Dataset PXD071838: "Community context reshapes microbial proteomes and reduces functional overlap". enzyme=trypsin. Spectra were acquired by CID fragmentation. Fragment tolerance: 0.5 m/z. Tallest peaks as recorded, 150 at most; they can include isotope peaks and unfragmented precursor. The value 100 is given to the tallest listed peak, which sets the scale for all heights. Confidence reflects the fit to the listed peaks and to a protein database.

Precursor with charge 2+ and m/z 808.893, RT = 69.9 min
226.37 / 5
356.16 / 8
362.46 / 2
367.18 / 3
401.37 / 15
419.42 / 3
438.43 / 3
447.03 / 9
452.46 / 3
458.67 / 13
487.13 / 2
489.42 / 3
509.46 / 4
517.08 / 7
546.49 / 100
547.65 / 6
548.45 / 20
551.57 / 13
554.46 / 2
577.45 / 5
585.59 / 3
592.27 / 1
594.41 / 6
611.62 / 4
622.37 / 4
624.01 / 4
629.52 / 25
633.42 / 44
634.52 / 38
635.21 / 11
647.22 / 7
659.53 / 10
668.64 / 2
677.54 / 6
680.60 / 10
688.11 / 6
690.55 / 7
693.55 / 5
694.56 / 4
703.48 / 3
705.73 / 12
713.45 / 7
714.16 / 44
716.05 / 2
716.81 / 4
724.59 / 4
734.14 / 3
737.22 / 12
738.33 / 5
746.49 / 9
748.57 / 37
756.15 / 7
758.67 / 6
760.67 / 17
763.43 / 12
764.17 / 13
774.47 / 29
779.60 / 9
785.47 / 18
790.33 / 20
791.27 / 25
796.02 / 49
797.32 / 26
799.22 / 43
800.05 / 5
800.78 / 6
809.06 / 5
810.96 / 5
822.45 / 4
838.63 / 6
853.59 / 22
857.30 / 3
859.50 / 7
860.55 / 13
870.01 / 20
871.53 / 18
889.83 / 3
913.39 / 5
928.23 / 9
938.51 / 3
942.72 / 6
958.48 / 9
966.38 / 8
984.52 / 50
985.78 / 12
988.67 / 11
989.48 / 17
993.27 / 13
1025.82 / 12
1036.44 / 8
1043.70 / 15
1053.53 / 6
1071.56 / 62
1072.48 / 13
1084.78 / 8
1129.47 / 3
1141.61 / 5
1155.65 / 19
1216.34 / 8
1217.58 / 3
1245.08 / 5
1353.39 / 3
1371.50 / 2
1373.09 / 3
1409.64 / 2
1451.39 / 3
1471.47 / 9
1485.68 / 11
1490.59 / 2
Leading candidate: N[Deamidated]GVEDLEIISGDQAR
Chance of being right: 98%
Molecular formula: C66H109N19O28 | Calculated mass: 1615.7689 Da | Precursor neutral mass: 1615.771 Da | Stretches of unproven order: N1-E4, D12-R15
Fragment annotation: y_3-18 = 356.16; b_4 = 401.37; y_4 = 489.42; y_5 = 546.49; y_5 M+1 = 547.65; y_10^2 = 551.57; b_6 = 629.52; y_6 = 633.42; y_13-18^2 = 714.16; y_7 = 746.49; b_8-18 = 853.59; y_8 = 859.50; b_8 = 871.53; b_9 = 984.52; y_9 = 988.67; b_10-18 = 1053.53; b_10 = 1071.56; b_10 M+1 = 1072.48